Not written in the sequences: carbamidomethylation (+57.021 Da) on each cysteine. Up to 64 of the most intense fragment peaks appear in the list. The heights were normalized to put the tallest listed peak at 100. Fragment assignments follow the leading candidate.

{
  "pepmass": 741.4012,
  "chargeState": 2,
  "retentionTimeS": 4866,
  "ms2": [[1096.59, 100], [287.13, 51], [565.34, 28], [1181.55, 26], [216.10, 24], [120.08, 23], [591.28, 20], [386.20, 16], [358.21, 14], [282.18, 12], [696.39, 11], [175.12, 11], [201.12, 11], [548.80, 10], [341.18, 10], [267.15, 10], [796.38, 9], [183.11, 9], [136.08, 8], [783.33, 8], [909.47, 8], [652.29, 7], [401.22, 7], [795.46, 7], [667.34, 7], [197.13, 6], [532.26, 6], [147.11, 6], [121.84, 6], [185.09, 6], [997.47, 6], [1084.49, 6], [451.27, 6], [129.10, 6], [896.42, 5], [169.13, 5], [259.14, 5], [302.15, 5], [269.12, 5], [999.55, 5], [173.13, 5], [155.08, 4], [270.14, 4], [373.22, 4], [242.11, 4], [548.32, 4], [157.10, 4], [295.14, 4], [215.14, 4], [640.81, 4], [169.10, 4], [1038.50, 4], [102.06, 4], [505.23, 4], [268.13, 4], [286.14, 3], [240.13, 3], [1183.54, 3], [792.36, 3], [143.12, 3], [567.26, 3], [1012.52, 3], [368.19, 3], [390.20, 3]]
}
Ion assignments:
120.08 → imm F
155.08 → internal-PG
169.13 → internal-VP-CO
175.12 → y1
197.13 → internal-VP
216.10 → b3
259.14 → a4
269.12 → b4-H2O
287.13 → b4
302.15 → internal-PGF
358.21 → a5
368.19 → b5-H2O
386.20 → b5
401.22 → internal-VPGF
451.27 → y4-NH3
532.26 → internal-PGFVM
548.32 → y5-NH3
548.80 → y10++
565.34 → y5
696.39 → y6
795.46 → y7
1096.59 → y10
Putative peptide: SGAAVPGFVMPPPVR (prob. 99%)
Modifications: none | Theoretical neutral mass: 1480.7861 Da | Precursor mass error: +1.2 ppm | Explained intensity: 57% | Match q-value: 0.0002 | Protein: 1-phosphatidylinositol-3-phosphate 5-kinase (AXG93_4324s1170, A0A176VZV8) | Organism: Marchantia polymorpha
Probably mixed in: ISVPSTLMFDNEK, 2+, precursor 740.87. Ions: y1 147.11, b2 201.12, y3 390.20, y4 505.23, y5 652.29, y6 783.33, y7 896.42, y8 997.47, y9 1084.49, y10 1181.55

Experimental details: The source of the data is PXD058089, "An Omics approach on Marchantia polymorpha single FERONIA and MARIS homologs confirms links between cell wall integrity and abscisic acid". The sample was sourced from Marchantia polymorpha. Proteins were proteolysed with trypsin. Acquired on Q Exactive Plus with HCD.